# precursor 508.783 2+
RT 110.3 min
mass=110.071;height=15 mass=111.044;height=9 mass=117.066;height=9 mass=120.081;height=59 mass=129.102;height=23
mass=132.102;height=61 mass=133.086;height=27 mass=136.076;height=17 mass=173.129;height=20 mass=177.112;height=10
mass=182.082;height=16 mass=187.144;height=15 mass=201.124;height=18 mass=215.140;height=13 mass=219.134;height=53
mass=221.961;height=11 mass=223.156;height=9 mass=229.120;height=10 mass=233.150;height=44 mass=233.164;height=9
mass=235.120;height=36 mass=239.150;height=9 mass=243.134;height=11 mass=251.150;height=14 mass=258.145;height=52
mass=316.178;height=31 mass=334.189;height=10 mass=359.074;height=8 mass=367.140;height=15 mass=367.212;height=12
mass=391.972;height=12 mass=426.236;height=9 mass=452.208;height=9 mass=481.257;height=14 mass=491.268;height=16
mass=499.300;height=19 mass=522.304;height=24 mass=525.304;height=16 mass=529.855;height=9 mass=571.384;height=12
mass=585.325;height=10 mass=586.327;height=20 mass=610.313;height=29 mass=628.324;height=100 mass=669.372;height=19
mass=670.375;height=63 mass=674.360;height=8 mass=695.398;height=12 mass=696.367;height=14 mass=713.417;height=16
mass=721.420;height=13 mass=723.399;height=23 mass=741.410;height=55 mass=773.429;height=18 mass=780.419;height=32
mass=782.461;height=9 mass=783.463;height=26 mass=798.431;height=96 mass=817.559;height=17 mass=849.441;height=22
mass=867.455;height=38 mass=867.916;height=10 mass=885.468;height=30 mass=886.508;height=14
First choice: HPVFFIGSL
Est. probability: 99%
Mods: none
Matched intensity: 53%
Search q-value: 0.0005
Protein: FAS-associated factor 1 (FAF1, Q9UNN5)
Position in protein: 349-357
Protein's organism: Homo sapiens
Measured neutral mass: 1015.551 Da
Interpreted peaks:
mass=110.071;height=15[imm H] mass=111.044;height=9[unassigned] mass=117.066;height=9[unassigned] mass=120.081;height=59[imm F] mass=129.102;height=23[unassigned]
mass=132.102;height=61[y1] mass=133.086;height=27[unassigned] mass=136.076;height=17[unassigned] mass=173.129;height=20[unassigned] mass=177.112;height=10[unassigned]
mass=182.082;height=16[unassigned] mass=187.144;height=15[unassigned] mass=201.124;height=18[y2-H2O] mass=215.140;height=13[unassigned] mass=219.134;height=53[y2]
mass=221.961;height=11[unassigned] mass=223.156;height=9[unassigned] mass=229.120;height=10[unassigned] mass=233.150;height=44[unassigned] mass=233.164;height=9[unassigned]
mass=235.120;height=36[b2] mass=239.150;height=9[unassigned] mass=243.134;height=11[unassigned] mass=251.150;height=14[unassigned] mass=258.145;height=52[y3-H2O]
mass=316.178;height=31[b3-H2O] mass=334.189;height=10[b3] mass=359.074;height=8[unassigned] mass=367.140;height=15[unassigned] mass=367.212;height=12[unassigned]
mass=391.972;height=12[unassigned] mass=426.236;height=9[unassigned] mass=452.208;height=9[unassigned] mass=481.257;height=14[b4] mass=491.268;height=16[int(PVFF)]
mass=499.300;height=19[unassigned] mass=522.304;height=24[unassigned] mass=525.304;height=16[unassigned] mass=529.855;height=9[unassigned] mass=571.384;height=12[unassigned]
mass=585.325;height=10[unassigned] mass=586.327;height=20[unassigned] mass=610.313;height=29[b5-H2O] mass=628.324;height=100[b5] mass=669.372;height=19[unassigned]
mass=670.375;height=63[unassigned] mass=674.360;height=8[unassigned] mass=695.398;height=12[unassigned] mass=696.367;height=14[unassigned] mass=713.417;height=16[a6]
mass=721.420;height=13[unassigned] mass=723.399;height=23[b6-H2O] mass=741.410;height=55[b6] mass=773.429;height=18[unassigned] mass=780.419;height=32[b7-H2O]
mass=782.461;height=9[unassigned] mass=783.463;height=26[unassigned] mass=798.431;height=96[b7] mass=817.559;height=17[unassigned] mass=849.441;height=22[unassigned]
mass=867.455;height=38[b8-H2O] mass=867.916;height=10[unassigned] mass=885.468;height=30[b8] mass=886.508;height=14[unassigned]

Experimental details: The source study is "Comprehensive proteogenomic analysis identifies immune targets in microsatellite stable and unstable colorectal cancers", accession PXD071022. The biological source of the sample is Homo sapiens. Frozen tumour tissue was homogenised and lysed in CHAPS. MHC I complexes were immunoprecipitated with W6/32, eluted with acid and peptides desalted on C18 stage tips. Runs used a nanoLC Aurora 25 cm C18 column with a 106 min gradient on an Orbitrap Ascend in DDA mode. There was no protease digestion in this experiment. Tandem mass spectra were obtained on Orbitrap Ascend.